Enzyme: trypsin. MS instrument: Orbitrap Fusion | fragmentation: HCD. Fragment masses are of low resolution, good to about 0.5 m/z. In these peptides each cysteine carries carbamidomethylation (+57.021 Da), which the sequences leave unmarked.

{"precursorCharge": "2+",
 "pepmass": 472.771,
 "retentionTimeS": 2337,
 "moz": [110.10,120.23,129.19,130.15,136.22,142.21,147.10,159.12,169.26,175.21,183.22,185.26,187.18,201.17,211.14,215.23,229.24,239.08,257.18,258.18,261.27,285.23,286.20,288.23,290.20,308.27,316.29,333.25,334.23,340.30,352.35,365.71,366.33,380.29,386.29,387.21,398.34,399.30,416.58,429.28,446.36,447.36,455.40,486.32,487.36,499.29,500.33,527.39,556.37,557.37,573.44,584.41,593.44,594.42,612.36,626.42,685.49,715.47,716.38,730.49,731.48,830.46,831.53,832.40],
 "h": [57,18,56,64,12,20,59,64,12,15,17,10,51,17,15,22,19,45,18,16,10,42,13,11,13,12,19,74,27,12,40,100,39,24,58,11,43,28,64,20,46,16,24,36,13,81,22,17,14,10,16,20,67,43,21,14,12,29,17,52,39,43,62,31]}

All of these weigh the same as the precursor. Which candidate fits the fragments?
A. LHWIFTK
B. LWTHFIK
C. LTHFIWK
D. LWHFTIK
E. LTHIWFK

Option: C; peptide: LTHFIWK.

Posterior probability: 0.99
Assignments:
mz,ion
110.10,immonium H
120.23,immonium F
129.19,y1-H2O
147.10,y1
159.12,immonium W
187.18,a2
215.23,b2
316.29,y2-NH3
333.25,y2
352.35,b3
365.71,y5(2+)
416.58,y6(2+)
429.28,y3-NH3
446.36,y3
447.36,y3 isotope
499.29,b4
500.33,b4 isotope
584.41,a5
593.44,y4
612.36,b5
730.49,y5
831.53,y6
832.40,y6 isotope